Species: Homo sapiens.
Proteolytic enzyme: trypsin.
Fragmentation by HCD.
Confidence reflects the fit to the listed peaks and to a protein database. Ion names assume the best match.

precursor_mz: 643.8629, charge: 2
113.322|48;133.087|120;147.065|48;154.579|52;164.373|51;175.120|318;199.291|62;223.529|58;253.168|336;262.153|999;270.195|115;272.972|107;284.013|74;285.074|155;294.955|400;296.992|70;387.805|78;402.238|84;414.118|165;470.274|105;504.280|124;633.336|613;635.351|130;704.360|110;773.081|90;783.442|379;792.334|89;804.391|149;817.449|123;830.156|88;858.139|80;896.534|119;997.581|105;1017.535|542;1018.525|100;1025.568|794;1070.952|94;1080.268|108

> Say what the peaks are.
y1 = 175.120; y2 = 262.153; y4 = 504.280; y6 = 704.360; y7 = 817.449; y9 = 1017.535; b2 = 270.195; b4 = 470.274; b7 = 783.442; b8 = 896.534; b9 = 1025.568; b2-NH3 = 253.168; a9 = 997.581; precursor-NH3++ = 635.351

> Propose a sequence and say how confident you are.
1. LRAEIAEIQ(deam)SR - 99%

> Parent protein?
RalA-binding protein 1 (RALBP1, Q15311), residues 517 to 527.

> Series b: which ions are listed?
b2, b4, b7, b8 and b9.

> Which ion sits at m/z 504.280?
Ion: y4. m/z: 504.280. Corresponds to the last 4 residues (IQSR), charge 1+.